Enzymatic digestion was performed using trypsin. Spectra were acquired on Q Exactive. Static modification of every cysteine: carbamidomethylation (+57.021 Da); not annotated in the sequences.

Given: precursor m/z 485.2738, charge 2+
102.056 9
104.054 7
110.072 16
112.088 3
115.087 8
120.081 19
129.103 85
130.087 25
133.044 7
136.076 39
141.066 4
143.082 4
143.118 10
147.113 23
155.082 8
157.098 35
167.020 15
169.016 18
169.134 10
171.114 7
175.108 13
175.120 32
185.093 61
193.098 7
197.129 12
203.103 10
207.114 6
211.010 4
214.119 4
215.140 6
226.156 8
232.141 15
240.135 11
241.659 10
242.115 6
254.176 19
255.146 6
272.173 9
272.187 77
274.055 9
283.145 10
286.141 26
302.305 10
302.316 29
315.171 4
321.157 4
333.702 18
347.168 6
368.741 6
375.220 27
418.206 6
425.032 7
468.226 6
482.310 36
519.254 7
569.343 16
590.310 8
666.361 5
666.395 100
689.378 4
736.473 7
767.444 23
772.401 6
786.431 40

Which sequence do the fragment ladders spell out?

The precursor sits at m/z 485.2738 with charge 2+, so the neutral mass is 968.533 Da.

Start at 19.018 (water plus a proton) and follow the y series from the C-terminus:
y1 175.120: +156.102 = R
y2 272.173: +97.053 = P
y4 482.310: +210.137 = possibly L/I + P (order not shown)
y5 569.343: +87.033 = S
y6 666.395: +97.052 = P
y7 767.444: +101.049 = T
From the end of the y ladder to the whole peptide (MH+): 202.10 = possibly A + M, or T + T (order not shown)

These steps get as far as <202.10>TPS<210.137>PR, leaving the gaps open.

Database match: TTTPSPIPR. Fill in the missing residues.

TT weighs 202.095, for the gap of 202.10.
PI weighs 210.137, for the gap of 210.137.
Whole peptide: calculated 968.529 Da, measured 968.533.

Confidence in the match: confident
Assigned peaks:
m/z 175.12: y1 +R
m/z 272.17: y2 +P
m/z 482.31: y4 +PI
m/z 241.66: y4^2
m/z 569.34: y5 +S
m/z 666.40: y6 +P
m/z 333.70: y6^2
m/z 767.44: y7 +T
m/z 203.10: b2 +TT
m/z 255.15: y2-NH3
m/z 375.22: y7-H2O^2
m/z 185.09: b2-H2O
m/z 286.14: b3-H2O
m/z 175.11: a2
m/z 112.09: imm(R-NH3)